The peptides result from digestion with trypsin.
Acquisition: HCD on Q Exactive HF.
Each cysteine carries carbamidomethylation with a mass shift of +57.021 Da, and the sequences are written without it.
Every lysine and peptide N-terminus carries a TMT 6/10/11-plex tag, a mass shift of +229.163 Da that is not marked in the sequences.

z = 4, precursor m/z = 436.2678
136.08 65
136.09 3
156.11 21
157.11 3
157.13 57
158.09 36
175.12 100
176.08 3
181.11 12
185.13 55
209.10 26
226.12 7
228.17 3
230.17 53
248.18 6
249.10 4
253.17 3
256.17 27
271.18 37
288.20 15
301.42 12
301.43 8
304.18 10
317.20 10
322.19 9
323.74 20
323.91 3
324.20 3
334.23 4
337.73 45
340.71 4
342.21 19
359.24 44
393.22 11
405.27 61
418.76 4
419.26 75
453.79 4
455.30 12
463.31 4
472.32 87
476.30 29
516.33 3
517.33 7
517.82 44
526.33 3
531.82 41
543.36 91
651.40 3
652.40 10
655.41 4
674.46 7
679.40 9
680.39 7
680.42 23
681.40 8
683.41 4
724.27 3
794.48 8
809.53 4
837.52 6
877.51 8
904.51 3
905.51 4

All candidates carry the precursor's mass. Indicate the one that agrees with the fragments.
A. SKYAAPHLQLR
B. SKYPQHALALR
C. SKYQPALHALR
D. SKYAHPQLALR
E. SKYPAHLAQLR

Option B: SKYPQHALALR.

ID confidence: 0.99
Assignments:
- y1, 175.12
- y2, 288.20
- y3, 359.24
- y4, 472.32
- y5, 543.36
- y6, 680.42
- y6++, 340.71
- b1, 317.20
- b2, 674.46
- b2++, 337.73
- b3, 837.52
- b3++, 419.26
- b5++, 531.82
- y1-H2O, 157.11
- y1-NH3, 158.09
- y2-NH3, 271.18
- y3-NH3, 342.21
- y4-NH3, 455.30
- y5-NH3, 526.33
- b8-H2O++, 683.41
- a3, 809.53
- int AL-CO, 157.13
- int HA-CO, 181.11
- int AL, 185.13
- int HA, 209.10
- int PQ, 226.12
- int ALA, 256.17
- int HAL, 322.19
- int HALA, 393.22
- Imm-Y, 136.08
- intact tag, 230.17